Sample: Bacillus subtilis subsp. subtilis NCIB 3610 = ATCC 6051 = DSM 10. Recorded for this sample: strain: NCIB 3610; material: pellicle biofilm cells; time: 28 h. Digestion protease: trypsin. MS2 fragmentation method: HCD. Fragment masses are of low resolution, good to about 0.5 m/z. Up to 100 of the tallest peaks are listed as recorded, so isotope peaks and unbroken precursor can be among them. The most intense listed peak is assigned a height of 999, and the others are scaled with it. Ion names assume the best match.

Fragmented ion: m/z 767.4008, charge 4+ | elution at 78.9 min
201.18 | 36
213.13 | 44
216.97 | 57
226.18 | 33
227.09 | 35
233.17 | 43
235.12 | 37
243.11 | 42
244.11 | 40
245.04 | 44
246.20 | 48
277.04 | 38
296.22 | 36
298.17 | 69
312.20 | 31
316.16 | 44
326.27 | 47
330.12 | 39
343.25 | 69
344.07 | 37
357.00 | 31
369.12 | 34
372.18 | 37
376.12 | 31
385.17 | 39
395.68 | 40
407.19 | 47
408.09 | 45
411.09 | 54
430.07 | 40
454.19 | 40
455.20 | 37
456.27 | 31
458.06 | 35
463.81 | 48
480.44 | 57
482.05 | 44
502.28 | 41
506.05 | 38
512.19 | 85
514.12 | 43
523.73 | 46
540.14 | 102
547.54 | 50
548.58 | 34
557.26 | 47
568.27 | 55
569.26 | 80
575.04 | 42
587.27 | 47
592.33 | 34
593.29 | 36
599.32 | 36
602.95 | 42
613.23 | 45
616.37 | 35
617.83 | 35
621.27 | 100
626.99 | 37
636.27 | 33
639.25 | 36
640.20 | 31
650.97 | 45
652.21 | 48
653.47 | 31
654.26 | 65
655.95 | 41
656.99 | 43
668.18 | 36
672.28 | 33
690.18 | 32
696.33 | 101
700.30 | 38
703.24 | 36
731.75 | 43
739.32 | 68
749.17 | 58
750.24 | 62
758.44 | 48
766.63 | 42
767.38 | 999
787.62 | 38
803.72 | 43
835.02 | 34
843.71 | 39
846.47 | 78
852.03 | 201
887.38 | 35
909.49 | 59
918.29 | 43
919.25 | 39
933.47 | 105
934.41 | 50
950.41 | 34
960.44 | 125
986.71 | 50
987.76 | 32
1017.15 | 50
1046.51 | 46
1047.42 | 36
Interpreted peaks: 852.03 y17^2, 960.44 y19^2, 569.26 b6-H2O, 298.17 b3-H2O, 343.25 y3, 909.49 y18^2, 216.97 b2, 480.44 y4, 246.20 y2, 587.27 b6, 316.16 b3, 803.72 y16^2, 593.29 y5
Call: DTVTGLWDFITDPGETLSALGNAVIHPVK (50%); or DTVTGIWDFITDPGETLSALGNAVIHPVK (50%)